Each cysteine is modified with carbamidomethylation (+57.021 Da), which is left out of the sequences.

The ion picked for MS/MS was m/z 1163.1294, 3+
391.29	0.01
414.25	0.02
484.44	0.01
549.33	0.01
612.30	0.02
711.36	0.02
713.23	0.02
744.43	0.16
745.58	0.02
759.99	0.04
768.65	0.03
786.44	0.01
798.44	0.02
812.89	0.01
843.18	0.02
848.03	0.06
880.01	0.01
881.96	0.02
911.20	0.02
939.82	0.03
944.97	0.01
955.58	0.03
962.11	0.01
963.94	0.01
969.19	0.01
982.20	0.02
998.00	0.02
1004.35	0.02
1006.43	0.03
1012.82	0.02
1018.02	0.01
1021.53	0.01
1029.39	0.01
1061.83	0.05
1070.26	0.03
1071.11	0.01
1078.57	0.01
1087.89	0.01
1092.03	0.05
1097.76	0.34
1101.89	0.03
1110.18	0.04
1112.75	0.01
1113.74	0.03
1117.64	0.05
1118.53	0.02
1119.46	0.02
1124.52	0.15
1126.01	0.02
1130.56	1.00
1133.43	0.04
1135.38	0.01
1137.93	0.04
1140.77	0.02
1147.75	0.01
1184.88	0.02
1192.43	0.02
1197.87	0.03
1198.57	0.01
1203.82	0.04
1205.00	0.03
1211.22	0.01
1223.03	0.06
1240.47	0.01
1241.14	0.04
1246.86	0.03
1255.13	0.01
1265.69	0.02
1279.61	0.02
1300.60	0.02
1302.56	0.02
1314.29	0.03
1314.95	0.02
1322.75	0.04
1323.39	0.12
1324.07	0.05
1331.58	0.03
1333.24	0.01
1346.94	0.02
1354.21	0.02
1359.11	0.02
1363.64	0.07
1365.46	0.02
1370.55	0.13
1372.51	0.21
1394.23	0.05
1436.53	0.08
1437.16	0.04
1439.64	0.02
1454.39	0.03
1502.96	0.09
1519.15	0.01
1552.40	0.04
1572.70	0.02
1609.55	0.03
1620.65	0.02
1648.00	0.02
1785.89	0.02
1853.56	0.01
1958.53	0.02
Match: ARADEATAGGS[Phospho]RS[Phospho]EDEDEDDEDYVPYVPLR (confidence 0.90); alternatively ARADEAT[Phospho]AGGSRS[Phospho]EDEDEDDEDYVPYVPLR (confidence 0.05)
The fragments leave the site open.
PTMs: phosphorylation on S11 and phosphorylation on S13; Elemental formula: C137H209N39O64P2; Theoretical neutral mass: 3486.3774 Da; Error: -3.2 ppm; Intensity explained: 41%; Backbone bonds with an ion: 4 of 29; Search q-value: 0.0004; From protein: Probable ATP-dependent RNA helicase DDX41 (Ddx41, Q91VN6); Position in protein: 11-40; Protein's organism: Mus musculus; Residues the ladder does not order: A1-D17, E18-D20, E21-D22, Y23-V24, P25-R30
Peaks accounted for, taking the likeliest candidate:
* 711.36 = b14-H3PO4^2
* 744.43 = y6
* 745.58 = y6 13C
* 939.82 = b17^2
* 955.58 = b18-H3PO4^2
* 1006.43 = y8
* 1012.82 = b19-H3PO4^2
* 1070.26 = b20-H3PO4^2
* 1119.46 = b20^2
* 1130.56 = prec-H3PO4^3
* 1192.43 = b22-H3PO4^2
* 1302.56 = y22-H3PO4^2
* 1363.64 = b24-H2O^2
* 1372.51 = b24^2 or b13-H2O
* 1502.96 = b26^2 or b27-H3PO4^2
* 1609.55 = y13

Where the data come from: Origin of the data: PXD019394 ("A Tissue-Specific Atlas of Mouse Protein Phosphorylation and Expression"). The sample was prepared from Mus musculus. Sample conditions: run type: fraction series; material: testis; extract: phosphopeptides, SCX-IMAC enrichment; fraction: 11. Protein digestion was performed with trypsin. Note that the data were acquired on LTQ Orbitrap with CID fragmentation. Fragment tolerance: 0.5 m/z.